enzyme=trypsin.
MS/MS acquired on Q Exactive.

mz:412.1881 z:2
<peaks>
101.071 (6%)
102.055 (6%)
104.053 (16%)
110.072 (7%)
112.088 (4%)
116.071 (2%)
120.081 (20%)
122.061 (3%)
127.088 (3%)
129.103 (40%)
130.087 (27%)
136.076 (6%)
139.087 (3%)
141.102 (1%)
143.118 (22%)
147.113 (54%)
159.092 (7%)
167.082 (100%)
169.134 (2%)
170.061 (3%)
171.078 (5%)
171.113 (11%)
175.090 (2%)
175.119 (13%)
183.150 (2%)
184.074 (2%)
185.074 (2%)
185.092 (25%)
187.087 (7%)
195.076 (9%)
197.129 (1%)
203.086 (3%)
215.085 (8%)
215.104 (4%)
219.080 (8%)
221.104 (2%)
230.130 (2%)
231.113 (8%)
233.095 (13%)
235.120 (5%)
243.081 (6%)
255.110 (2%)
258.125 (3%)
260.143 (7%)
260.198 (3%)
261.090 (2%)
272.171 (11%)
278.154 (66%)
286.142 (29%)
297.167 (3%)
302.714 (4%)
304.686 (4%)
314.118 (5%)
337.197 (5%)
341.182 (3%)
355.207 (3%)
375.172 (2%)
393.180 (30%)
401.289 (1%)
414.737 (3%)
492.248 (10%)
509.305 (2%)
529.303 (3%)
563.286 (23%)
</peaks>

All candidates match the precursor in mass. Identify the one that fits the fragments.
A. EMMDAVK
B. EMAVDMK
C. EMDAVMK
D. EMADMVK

Candidate B. Matching the b and y ions to the spectrum gives 3 for A, 6 for B, 4 for C and 4 for D.

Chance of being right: 0.99
Peak identities: 102.055 [a1], 104.053 [imm(M)], 129.103 [y1-H2O], 130.087 [y1-NH3], 147.113 [y1], 233.095 [a2], 243.081 [b2-H2O], 260.143 [y2-H2O], 261.090 [b2], 278.154 [y2], 286.142 [internal-AVD], 314.118 [b3-H2O], 375.172 [y3-H2O], 393.180 [y3], 492.248 [y4], 563.286 [y5]